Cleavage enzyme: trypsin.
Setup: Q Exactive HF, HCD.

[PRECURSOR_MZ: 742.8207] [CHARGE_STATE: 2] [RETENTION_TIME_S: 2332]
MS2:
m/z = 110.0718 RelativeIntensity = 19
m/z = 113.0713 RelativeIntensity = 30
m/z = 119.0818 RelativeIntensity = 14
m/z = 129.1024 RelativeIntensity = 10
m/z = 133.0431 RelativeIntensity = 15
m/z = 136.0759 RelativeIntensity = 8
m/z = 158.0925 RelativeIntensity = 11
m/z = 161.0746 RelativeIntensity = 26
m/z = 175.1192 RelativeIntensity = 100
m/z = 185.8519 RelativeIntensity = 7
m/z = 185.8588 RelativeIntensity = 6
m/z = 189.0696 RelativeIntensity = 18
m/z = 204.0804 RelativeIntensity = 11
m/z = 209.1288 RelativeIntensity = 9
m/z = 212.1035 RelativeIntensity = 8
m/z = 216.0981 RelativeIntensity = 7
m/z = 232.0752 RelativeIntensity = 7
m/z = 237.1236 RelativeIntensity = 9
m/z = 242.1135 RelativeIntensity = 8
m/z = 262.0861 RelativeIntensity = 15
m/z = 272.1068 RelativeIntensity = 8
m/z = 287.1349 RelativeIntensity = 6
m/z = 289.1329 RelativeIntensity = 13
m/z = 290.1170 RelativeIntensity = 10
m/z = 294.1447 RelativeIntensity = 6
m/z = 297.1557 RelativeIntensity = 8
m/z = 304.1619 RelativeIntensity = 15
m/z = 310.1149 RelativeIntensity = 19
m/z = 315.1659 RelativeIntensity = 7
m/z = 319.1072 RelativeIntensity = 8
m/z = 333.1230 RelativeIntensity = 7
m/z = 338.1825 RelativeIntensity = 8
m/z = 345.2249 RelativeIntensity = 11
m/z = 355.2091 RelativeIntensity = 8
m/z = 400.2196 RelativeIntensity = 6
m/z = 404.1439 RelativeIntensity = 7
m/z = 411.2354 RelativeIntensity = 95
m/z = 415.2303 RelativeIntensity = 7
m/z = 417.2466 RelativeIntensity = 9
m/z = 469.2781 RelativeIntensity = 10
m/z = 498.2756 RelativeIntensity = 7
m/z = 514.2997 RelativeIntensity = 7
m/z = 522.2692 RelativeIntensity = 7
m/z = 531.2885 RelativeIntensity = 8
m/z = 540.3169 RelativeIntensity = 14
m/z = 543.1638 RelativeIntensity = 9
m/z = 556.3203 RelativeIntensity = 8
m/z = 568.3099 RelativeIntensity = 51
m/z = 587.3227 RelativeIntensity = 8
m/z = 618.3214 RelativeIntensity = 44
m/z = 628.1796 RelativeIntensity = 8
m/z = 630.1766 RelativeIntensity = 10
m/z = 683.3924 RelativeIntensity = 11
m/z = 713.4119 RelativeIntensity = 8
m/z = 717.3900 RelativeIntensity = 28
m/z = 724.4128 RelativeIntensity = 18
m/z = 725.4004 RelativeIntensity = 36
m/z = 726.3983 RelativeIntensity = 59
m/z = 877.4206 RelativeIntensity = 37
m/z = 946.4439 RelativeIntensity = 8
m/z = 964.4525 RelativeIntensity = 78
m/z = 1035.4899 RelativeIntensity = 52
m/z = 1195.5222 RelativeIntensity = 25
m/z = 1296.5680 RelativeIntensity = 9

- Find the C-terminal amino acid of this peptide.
  It is arginine (R).

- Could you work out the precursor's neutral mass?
  1483.627 Da, from (m/z − 1.00728) × 2.

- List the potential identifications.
  GMTC(cam)ASC(cam)VSNIER
Confidence in the match: 0.99

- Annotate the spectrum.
  133.04 (C(cam) immonium), 158.09 (y1-17), 161.07 (a2), 175.12 (y1), 189.07 (b2), 204.08 (internal C(cam)A-28), 232.08 (internal C(cam)A), 262.09 (internal TC(cam)), 272.11 (b3-18), 287.13 (y2-17), 290.12 (b3), 297.16 (internal SNI-18), 304.16 (y2), 315.17 (internal SNI), 319.11 (internal C(cam)AS), 333.12 (internal TC(cam)A), 400.22 (y3-17), 417.25 (y3), 531.29 (y4), 618.32 (y5), 717.39 (y6), 877.42 (y7), 946.44 (y8-18), 964.45 (y8), 1035.49 (y9), 1195.52 (y10), 1296.57 (y11)